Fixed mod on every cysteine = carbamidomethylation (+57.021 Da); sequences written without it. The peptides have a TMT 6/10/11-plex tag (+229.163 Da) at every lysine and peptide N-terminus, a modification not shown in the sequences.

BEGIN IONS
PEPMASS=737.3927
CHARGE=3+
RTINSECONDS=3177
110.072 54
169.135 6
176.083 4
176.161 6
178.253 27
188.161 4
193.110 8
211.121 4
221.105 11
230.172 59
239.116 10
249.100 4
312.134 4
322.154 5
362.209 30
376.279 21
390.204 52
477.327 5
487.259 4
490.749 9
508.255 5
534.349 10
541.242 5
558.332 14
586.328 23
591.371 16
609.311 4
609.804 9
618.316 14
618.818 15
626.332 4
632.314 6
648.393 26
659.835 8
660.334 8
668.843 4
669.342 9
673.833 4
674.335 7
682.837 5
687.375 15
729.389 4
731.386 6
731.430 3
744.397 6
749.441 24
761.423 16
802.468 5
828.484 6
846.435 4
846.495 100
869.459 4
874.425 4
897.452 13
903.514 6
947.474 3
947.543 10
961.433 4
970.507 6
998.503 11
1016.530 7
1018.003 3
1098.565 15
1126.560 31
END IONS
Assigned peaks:
376.28,y1 +K
477.33,y2 +T
534.35,y3 +G
591.37,y4 +G
648.39,y5 +G
749.44,y6 +T
846.50,y7 +P
947.54,y8 +T
390.20,b1 +C
487.26,b2 +P
586.33,b3 +V
687.38,b4 +T
744.40,b5 +G
897.45,b6 +H[+15.9949]
998.50,b7 +T
1126.56,b8 +Q
632.31,b9++ +H
682.84,b10++ +T
731.43,y6-H2O
828.48,y7-H2O
490.75,b7-H2O++
673.83,b10-H2O++
362.21,a1
558.33,a3
869.46,a6
970.51,a7
1098.57,a8
731.39,parent-H2O+++
211.12,internal HT-CO
221.11,internal HT-H2O
239.12,internal HT
312.13,internal TGH[+15.9949]
508.26,internal PVTGH[+15.9949]
110.07,imm H
230.17,intact tag
674.34,b10-H2O++ iso1
Best match: CPVTGH[+15.9949]TQHTPTGGGTK (90%)
Modified residues: oxidation on H6
Formula: C87[13C]8H154N26[15N]2O30S
Calculated monoisotopic mass: 2209.1315 Da
Mass error: +11.2 ppm
Explained intensity: 76%
Cleavages seen: 16 of 16
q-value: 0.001
Source protein: Catalase-peroxidase (katG, Q24YU1)
Protein's organism: Desulfitobacterium hafniense
Precursor neutral mass: 2209.156 Da

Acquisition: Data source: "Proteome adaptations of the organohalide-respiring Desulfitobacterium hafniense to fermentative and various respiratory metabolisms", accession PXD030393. Species: Desulfitobacterium hafniense DCB-2. Sample conditions: strain: DCB-2; material: cells; extract: OFF-Gel peptide fraction; fraction: 12. Proteins were cut into peptides with trypsin. Precursors were fragmented using HCD; instrument: Orbitrap Fusion Lumos.